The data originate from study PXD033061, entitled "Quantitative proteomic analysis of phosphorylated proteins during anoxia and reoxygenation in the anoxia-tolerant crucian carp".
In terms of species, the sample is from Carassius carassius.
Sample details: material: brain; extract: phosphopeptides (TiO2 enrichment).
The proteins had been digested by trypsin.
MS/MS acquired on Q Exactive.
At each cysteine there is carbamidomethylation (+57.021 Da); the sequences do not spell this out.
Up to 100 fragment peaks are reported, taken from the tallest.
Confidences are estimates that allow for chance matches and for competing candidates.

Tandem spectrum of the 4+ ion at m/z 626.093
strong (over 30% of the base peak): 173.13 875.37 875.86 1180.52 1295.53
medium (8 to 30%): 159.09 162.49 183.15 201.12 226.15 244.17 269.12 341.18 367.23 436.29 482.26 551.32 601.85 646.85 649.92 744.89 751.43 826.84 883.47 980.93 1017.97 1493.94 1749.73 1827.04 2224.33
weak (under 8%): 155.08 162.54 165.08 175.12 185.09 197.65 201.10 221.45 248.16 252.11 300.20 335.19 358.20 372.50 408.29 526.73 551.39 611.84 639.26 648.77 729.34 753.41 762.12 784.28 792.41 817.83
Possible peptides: {"KPLVLCGDLNVAHQEIDLKNPK": "90%"}
PTMs: only the fixed ones | Chemical formula: C110H185N31O33S | Intensity explained: 16% | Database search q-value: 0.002 | Residues whose order the peaks leave open: K1-P2, L3-L5, C6-D8, N10-V11, A12-D17, L18-K19, P21-K22
Peak assignments:
226.15  b2
751.43  b7-17
883.47  b8
244.17  y2
341.18  y3-17
744.89  y13-17^2
646.85  y11^2
300.20  y5^2
753.41  y13^2
551.39  b5
358.20  y3